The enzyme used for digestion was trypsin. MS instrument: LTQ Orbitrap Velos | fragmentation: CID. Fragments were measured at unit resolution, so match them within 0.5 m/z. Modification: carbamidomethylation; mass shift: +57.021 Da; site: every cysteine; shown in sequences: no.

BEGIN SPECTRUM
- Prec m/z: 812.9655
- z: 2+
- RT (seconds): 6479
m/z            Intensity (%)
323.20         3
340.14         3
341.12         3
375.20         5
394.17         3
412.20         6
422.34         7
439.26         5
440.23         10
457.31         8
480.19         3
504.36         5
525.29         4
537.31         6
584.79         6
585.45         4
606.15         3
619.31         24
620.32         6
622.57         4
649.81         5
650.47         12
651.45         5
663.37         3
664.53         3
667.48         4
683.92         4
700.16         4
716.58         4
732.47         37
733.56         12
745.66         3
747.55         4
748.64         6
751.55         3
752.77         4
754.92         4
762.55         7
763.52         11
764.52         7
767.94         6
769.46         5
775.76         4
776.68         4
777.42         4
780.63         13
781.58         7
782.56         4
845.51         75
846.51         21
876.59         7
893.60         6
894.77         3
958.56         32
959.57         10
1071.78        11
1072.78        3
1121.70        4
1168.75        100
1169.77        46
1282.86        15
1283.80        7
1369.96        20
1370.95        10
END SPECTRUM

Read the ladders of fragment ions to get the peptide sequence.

The neutral mass calculated from the precursor m/z 812.9655 and charge 2+ is 1623.916 Da.

y series, C-terminal end first, starting from the mass of water plus a proton (19.018):
y? 375.20: +356.18 = an unresolved gap
y? 504.36: +129.16 = E
y? 619.31: +114.95 = D
y? 732.47: +113.16 = L/I
y? 845.51: +113.04 = L/I
y? 958.56: +113.05 = L/I
y? 1071.78: +113.22 = L/I
y? 1168.75: +96.97 = P
y? 1282.86: +114.11 = N
y? 1369.96: +87.10 = S
The last y ion falls 254.96 short of MH+, which corresponds to a gap consistent with R + V

b series, read from the N-terminus, starting from a proton (1.007):
b? 457.31: +456.30 = an unresolved gap
b? 667.48: +210.17 = a gap consistent with L/I + P
b? 780.63: +113.15 = L/I
b? 893.60: +112.97 = L/I
b? 1121.70: +228.10 = a gap consistent with D + L/I, or E + V, or M + P, or N + N

These singly charged ions give only part of the sequence: [gap 254.96]SNPLLLLDE[gap 356.18]. Read L as L or I.

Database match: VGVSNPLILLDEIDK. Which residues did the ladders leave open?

VGV weighs 255.158, for the gap of 254.96.
IDK weighs 356.206, for the gap of 356.18.
Total: 1623.908 Da calculated, 1623.916 Da from the precursor.

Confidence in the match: very high
Fragment assignments: 375.20 -> y3; 439.26 -> b5-H2O; 440.23 -> b5-NH3; 457.31 -> b5; 504.36 -> y4; 537.31 -> b6-NH3; 619.31 -> y5; 620.32 -> y5+i; 650.47 -> b7-NH3; 651.45 -> b7-NH3+i; 667.48 -> b7; 732.47 -> y6; 733.56 -> y6+i; 762.55 -> b8-H2O; 763.52 -> b8-NH3 or y14^2; 780.63 -> b8; 781.58 -> b8+i; 845.51 -> y7; 846.51 -> y7+i; 876.59 -> b9-NH3; 893.60 -> b9; 894.77 -> b9+i; 958.56 -> y8; 959.57 -> y8+i; 1071.78 -> y9; 1072.78 -> y9+i; 1121.70 -> b11; 1168.75 -> y10; 1169.77 -> y10+i; 1282.86 -> y11; 1283.80 -> y11+i; 1369.96 -> y12; 1370.95 -> y12+i